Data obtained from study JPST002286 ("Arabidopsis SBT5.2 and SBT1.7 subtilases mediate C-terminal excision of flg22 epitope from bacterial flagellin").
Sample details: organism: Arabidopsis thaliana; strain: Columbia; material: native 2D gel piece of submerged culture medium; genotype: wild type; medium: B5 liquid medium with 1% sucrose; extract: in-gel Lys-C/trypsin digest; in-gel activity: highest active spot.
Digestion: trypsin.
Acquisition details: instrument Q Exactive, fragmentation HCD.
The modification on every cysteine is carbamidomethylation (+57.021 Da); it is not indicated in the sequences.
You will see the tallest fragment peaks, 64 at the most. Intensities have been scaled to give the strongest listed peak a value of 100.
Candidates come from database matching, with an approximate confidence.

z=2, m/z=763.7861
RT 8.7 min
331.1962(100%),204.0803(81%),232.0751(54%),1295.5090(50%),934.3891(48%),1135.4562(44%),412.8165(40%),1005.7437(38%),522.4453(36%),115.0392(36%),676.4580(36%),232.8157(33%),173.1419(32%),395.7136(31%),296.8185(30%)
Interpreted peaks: 331.1962 (y3) | 934.3891 (y8) | 1135.4562 (y10) | 1295.5090 (y11) | 232.0751 (b2) | 204.0803 (a2)
Top candidate: CACNSDVNCDPSK (prob. 90%)
Mods: only the fixed ones
Chemical formula: C56H91N19O25S3
Precursor error: -1.3 ppm
Explained intensity: 55%
Order taken from the database: C1-A2, N4-S5, D6-D10, P11-K13